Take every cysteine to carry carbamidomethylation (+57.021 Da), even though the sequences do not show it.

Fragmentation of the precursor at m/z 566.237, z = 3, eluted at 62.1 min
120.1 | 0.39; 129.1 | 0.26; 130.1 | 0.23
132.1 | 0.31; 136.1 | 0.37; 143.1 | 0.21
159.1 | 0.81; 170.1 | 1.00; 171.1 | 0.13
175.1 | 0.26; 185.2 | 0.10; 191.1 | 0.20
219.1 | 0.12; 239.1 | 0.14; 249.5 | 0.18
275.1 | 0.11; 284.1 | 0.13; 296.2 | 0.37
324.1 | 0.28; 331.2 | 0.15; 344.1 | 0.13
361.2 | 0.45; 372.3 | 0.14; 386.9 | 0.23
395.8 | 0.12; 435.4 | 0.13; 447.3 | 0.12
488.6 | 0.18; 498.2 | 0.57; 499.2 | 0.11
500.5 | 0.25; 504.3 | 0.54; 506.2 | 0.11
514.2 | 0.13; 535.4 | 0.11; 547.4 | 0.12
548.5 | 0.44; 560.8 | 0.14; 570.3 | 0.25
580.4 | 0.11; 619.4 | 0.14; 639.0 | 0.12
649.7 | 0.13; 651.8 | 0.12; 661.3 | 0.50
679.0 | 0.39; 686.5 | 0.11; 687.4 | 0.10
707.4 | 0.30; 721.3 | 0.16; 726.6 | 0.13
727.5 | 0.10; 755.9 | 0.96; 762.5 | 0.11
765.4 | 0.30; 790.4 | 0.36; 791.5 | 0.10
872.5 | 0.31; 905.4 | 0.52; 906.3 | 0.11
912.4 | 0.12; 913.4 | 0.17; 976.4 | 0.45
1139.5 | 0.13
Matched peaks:
mz,ion
136.1,immonium Y
159.1,immonium W
175.1,y(1)
284.1,b(2)
331.2,y(4)++
344.1,y(2)-NH3
361.2,y(2)
395.8,y(5)++
488.6,y(7)++
498.2,y(3)
499.2,y(3) 13C
504.3,y(12)+++
570.3,y(8)++
661.3,y(4)
679.0,y(10)++
707.4,y(11)++
721.3,b(6)
755.9,y(12)++
790.4,y(5)
791.5,y(5) 13C
905.4,y(6)
906.3,y(6) 13C
976.4,y(7)
1139.5,y(8)
Best candidate: WPGGCYADEYHWR
Estimated confidence: 0.99
Mods: only the fixed ones; Matched intensity: 50%; Cleavages seen: 11 of 12; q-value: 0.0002; From protein: non-reducing end alpha-L-arabinofuranosidase (N4G62_10715, A0ABU5LRB7); Position in protein: 97-109; Precursor neutral mass: 1695.689 Da; Residues whose order the peaks leave open: G4-C5

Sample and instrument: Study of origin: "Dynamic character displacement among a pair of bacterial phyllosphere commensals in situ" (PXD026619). Species listed for the study: Rhizobium sp. Leaf68 and Sphingomonas sp. Leaf257. For digestion, trypsin was used. Mass spectrometer Orbitrap Fusion, fragmentation HCD. Fragments were measured at unit resolution, so match them within 0.5 m/z.